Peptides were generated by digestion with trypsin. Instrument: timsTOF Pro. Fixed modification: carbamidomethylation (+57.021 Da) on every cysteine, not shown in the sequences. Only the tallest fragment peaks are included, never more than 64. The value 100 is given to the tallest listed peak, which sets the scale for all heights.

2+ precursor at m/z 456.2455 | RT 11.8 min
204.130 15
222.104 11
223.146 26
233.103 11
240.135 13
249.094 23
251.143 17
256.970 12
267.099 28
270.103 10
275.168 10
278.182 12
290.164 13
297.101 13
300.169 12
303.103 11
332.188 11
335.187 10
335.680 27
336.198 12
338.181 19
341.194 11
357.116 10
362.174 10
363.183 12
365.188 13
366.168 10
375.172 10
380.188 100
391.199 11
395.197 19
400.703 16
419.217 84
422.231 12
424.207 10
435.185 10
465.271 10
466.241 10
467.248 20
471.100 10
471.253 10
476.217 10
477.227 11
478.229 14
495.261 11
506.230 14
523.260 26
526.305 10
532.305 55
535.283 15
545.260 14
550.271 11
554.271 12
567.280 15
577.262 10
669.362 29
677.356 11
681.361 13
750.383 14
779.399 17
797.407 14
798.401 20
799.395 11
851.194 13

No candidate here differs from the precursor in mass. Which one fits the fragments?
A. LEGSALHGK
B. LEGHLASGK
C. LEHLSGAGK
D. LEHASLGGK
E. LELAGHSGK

Option: C; peptide: LEHLSGAGK. The matched b and y ions number 4 for A, 3 for B, 8 for C, 5 for D and 3 for E.

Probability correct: 99%
Assigned peaks:
- y2+, 204.13
- y3+, 275.17
- y4+, 332.19
- y7++, 335.19
- internal-HLS, 338.18
- b3-H2O+, 362.17
- b3+, 380.19
- y8-NH3++, 391.20
- internal-HLSG, 395.20
- y5+, 419.22
- y6+, 532.31
- y7+, 669.36
- y8+, 798.40